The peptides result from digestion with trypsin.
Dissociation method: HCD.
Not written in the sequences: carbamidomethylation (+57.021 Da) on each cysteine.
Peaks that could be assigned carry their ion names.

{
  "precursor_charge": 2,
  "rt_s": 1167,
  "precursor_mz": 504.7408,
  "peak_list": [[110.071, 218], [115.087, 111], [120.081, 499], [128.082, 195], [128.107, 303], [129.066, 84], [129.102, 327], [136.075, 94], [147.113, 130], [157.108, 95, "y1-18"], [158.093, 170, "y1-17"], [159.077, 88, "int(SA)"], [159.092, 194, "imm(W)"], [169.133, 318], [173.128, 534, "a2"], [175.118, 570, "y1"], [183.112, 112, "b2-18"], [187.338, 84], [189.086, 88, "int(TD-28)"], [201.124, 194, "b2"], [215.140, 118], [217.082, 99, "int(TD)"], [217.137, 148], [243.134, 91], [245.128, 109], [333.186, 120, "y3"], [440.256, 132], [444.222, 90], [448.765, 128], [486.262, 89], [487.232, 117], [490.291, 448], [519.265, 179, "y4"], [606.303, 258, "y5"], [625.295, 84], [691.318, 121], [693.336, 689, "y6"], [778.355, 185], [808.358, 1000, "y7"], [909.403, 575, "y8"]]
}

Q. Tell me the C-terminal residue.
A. Arginine, i.e. R.

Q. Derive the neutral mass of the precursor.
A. With 1.00728 as the proton mass, (m/z − 1.00728) × 2 = 1007.467 Da.

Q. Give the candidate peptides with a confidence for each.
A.
1. VTDSSWSAR (prob. 99%)

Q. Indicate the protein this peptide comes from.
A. Galectin-3-binding protein (LGALS3BP, Q08380), residues 418 to 426.

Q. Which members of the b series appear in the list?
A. b2.

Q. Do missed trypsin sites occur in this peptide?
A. No.

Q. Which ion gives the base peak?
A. m/z 808.358 is y7: the last 7 residues (DSSWSAR), charge 1+.